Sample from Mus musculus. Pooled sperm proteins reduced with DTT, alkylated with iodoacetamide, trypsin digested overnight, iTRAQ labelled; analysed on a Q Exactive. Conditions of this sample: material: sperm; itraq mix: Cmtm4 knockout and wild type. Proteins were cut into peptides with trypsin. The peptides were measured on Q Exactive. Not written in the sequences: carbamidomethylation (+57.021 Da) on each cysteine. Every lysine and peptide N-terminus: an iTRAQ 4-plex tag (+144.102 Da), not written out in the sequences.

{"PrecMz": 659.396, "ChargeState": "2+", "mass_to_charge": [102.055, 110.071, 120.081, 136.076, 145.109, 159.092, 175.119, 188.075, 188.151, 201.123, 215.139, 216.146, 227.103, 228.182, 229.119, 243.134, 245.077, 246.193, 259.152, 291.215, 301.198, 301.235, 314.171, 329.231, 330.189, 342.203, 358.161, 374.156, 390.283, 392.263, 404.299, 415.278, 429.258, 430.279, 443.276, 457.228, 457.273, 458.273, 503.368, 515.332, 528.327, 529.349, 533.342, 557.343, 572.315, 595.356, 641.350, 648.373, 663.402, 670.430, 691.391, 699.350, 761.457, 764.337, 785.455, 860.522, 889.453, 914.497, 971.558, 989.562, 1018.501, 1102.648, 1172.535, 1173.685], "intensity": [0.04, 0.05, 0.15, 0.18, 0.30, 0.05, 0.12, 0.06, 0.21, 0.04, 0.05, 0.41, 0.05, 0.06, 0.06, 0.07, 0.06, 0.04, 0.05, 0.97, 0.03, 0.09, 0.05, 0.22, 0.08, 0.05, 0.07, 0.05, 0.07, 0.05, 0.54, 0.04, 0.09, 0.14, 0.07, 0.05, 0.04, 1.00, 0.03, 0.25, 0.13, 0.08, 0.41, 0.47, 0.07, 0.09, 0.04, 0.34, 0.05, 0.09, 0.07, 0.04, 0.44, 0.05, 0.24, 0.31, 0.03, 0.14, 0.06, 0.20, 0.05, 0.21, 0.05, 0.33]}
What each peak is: 291.215 = y1 +K; 404.299 = y2 +I; 533.342 = y3 +E; 648.373 = y4 +D; 761.457 = y5 +L; 860.522 = y6 +V; 989.562 = y7 +E; 1102.648 = y8 +L; 216.146 = b1 +A; 329.231 = b2 +L; 458.273 = b3 +E; 557.343 = b4 +V; 670.430 = b5 +L; 785.455 = b6 +D; 914.497 = b7 +E; 515.332 = y3-H2O; 971.558 = y7-H2O; 188.151 = a1; 301.235 = a2; 430.279 = a3; 529.349 = a4; 201.123 = internal-EV-CO; 215.139 = internal-LE-CO; 229.119 = internal-EV; 243.134 = internal-LE; 245.077 = internal-DE; 342.203 = internal-LEV; 358.161 = internal-LDE; 457.228 = internal-EVLD; 102.055 = Imm-E; 145.109 = tag ion
Assignment: ALEVLDEIK
Confidence: 0.99
Modifications: only the fixed ones | Formula: C54[13C]6H104N12[15N]2O18 | Calculated monoisotopic mass: 1316.7795 Da | Intensity explained: 76% | Backbone bonds with an ion: 8 of 8 | From protein: T-complex protein 1 subunit zeta-2 (Cct6b, Q61390) | Position in protein: 130-138 | Neutral mass: 1316.777 Da | Stretches of unproven order: none